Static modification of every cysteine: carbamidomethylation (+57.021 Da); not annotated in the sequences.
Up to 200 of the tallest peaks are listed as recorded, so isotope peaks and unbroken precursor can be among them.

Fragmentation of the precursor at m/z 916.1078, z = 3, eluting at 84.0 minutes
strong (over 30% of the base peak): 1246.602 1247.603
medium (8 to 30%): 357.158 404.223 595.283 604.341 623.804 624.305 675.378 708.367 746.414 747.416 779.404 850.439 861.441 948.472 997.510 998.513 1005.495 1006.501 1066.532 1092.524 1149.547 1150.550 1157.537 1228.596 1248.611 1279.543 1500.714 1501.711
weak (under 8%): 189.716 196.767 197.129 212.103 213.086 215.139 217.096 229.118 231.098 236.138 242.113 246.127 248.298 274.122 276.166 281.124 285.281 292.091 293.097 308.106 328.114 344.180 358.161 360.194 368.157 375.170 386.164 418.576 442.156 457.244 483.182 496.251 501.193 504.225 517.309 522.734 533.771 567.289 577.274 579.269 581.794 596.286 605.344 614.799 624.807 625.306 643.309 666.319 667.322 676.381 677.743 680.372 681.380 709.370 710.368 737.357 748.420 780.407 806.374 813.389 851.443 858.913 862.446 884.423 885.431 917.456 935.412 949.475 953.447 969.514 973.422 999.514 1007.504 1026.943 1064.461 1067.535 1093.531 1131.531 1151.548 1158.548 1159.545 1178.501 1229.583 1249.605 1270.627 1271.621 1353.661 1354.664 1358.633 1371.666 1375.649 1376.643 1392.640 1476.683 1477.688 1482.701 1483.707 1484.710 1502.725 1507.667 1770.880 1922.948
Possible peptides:
#1 LASGEHIAAFCLTEPGSGSDAASIQTR | 99%
PTMs: only the fixed ones | Calculated monoisotopic mass: 2745.3028 Da | Precursor mass error: -0.5 ppm | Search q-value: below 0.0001 | Source protein: Complex I assembly factor ACAD9, mitochondrial (acad9, A0A8C4E509) | Position in protein: 186-212 | Species: Dicentrarchus labrax
Identified fragments:
197.129	int LT-H2O
213.086	int TE-H2O
215.139	int LT
231.098	int TE
242.113	int PGS
246.127	int CL-CO
274.122	int CL
276.166	y(2)
308.106	int FC
344.180	int LTE
357.158	int CLT-H2O
358.161	int CLT-H2O isotope
375.170	int CLT
386.164	int PGSGS
404.223	y(3)
501.193	int PGSGSD
517.309	y(4)
567.289	a(6)
577.274	b(6)-H2O
579.269	b(11)++
595.283	b(6)
596.286	b(6) isotope
604.341	y(5)
605.344	y(5) isotope
614.799	y(13)-H2O++
623.804	y(13)++
624.305	y(13)++ isotope
624.807	y(13)++ 2nd isotope
625.306	y(13)++ 3rd isotope
675.378	y(6)
676.381	y(6) isotope
680.372	a(7)
681.380	a(7) isotope
708.367	b(7)
709.370	b(7) isotope
710.368	b(7) 2nd isotope
746.414	y(7)
747.416	y(7) isotope
748.420	y(7) 2nd isotope
779.404	b(8)
780.407	b(8) isotope
850.439	b(9)
851.443	b(9) isotope
861.441	y(8)
862.446	y(8) isotope
948.472	y(9)
949.475	y(9) isotope
969.514	a(10)
997.510	b(10)
998.513	b(10) isotope
999.514	b(10) 2nd isotope
1005.495	y(10)
1006.501	y(10) isotope
1007.504	y(10) 2nd isotope
1092.524	y(11)
1093.531	y(11) isotope
1131.531	y(12)-H2O
1149.547	y(12)
1150.550	y(12) isotope
1151.548	y(12) 2nd isotope
1157.537	b(11)
1158.548	b(11) isotope
1159.545	b(11) 2nd isotope
1228.596	y(13)-H2O
1229.583	y(13)-NH3
1246.602	y(13)
1247.603	y(13) isotope
1248.611	y(13) 2nd isotope
1249.605	y(13) 3rd isotope
1270.627	b(12)
1271.621	b(12) isotope
1353.661	b(13)-H2O
1354.664	b(13)-H2O isotope
1371.666	b(13)
1375.649	y(14)
1376.643	y(14) isotope
1476.683	y(15)
1477.688	y(15) isotope
1482.701	b(14)-H2O
1483.707	b(14)-H2O isotope
1484.710	b(14)-H2O 2nd isotope
1500.714	b(14)
1501.711	b(14) isotope
1502.725	b(14) 2nd isotope

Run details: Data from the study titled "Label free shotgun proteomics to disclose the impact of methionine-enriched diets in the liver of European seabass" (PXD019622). Sample species: Dicentrarchus labrax. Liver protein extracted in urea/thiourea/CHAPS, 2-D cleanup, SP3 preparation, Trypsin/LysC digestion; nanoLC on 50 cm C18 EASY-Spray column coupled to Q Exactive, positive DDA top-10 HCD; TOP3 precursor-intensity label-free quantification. The sample: material: liver; time: 85 days of feeding. Protease used: trypsin. These spectra were measured on Q Exactive.